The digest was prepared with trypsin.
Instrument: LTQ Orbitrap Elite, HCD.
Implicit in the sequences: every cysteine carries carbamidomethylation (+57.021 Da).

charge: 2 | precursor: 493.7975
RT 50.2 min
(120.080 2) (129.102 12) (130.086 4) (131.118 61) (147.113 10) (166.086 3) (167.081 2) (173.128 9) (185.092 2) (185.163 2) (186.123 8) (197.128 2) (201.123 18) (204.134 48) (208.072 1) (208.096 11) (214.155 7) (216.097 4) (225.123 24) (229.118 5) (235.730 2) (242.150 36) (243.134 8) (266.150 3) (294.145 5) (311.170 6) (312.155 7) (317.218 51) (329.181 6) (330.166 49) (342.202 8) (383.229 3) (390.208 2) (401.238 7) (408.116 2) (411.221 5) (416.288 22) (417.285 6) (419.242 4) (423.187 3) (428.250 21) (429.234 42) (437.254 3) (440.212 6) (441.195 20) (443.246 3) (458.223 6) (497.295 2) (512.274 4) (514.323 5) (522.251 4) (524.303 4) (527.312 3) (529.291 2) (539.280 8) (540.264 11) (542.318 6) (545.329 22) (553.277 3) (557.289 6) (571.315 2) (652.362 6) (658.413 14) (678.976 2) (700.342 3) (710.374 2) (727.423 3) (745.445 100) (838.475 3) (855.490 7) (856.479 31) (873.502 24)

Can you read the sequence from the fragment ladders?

A precursor at m/z 493.7975 with charge 2+ means a neutral mass of 985.580 Da.

The y-ion series, read from the C-terminus, with a start of 19.018 (water plus a proton):
y1 147.113: +128.095 = K
y2 204.134: +57.021 = G
y3 317.218: +113.084 = L/I
y4 416.288: +99.070 = V
y5 545.329: +129.041 = E
y6 658.413: +113.084 = L/I
y7 745.445: +87.032 = S
y8 873.502: +128.057 = Q
From the end of the y ladder to the whole peptide (MH+): 113.09 = L/I

Stepping through the b ions from the N-terminus, beginning from a proton (1.007):
b2 242.150: +241.143 = maybe L/I + Q; order not shown
b3 329.181: +87.031 = S

The spectrum matches IQSLEVIGK, whose calculated mass is 985.581 Da. Note that the steps do not separate L from I.

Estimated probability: 0.99
Peak identities:
129.102 → y1-H2O
130.086 → y1-NH3
147.113 → y1
173.128 → internal SL-CO
186.123 → y2-H2O
201.123 → internal SL
204.134 → y2
214.155 → a2
216.097 → internal QS
225.123 → b2-NH3
229.118 → internal EV
242.150 → b2
243.134 → internal LE
311.170 → b3-H2O
312.155 → b3-NH3
317.218 → y3
329.181 → b3
330.166 → internal SLE
342.202 → internal LEV
416.288 → y4
428.250 → y8-H2O++
429.234 → internal SLEV
437.254 → y8++
458.223 → internal QSLE
545.329 → y5
652.362 → b6-H2O
658.413 → y6
745.445 → y7
855.490 → y8-H2O
856.479 → y8-NH3
873.502 → y8